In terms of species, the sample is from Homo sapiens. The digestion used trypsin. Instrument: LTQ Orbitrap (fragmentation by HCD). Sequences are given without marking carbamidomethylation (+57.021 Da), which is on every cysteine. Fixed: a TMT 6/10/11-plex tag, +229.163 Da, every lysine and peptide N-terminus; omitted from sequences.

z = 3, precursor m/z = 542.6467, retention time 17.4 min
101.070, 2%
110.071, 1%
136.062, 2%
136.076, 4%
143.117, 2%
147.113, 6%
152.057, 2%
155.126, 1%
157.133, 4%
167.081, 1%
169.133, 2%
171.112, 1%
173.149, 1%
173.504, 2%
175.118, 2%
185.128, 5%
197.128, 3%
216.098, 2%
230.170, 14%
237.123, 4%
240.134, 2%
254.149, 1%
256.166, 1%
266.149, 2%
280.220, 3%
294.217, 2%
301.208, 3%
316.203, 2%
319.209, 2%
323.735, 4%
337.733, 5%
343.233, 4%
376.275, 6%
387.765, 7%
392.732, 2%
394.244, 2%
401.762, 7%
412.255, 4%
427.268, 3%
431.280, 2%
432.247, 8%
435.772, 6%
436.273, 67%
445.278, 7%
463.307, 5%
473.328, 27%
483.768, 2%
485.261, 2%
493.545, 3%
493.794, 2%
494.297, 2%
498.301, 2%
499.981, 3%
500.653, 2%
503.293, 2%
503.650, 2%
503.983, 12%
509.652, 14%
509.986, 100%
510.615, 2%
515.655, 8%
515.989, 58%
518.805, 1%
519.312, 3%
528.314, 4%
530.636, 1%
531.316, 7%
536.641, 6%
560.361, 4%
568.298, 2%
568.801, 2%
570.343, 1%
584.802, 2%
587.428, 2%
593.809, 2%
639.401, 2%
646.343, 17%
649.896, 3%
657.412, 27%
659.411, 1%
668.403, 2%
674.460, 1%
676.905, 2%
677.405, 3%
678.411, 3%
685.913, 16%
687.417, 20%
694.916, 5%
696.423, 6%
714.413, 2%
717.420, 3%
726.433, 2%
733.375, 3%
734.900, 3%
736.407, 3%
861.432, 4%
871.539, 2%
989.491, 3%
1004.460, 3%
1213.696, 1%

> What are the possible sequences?
KSQS[Phospho]PSPK - high

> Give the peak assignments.
509.986 p-H3PO4+++ | 436.273 b4-H3PO4++ | 657.412 y4 | 473.328 y2 | 230.170 intact tag | 401.762 b3++ | 376.275 y1 | 536.641 p-H2O+++ | 337.733 b2++ | 528.314 b6-H3PO4++ | 560.361 y3 | 568.801 b6-H2O++ 13C | 871.539 b4-H3PO4 | 639.401 y4-H2O | 568.298 b6-H2O++ | 587.428 b1 | 726.433 y5-H3PO4 | 294.217 b1++ | 216.098 internal-SQ | 101.070 imm Q | 485.261 b4++ | 674.460 b2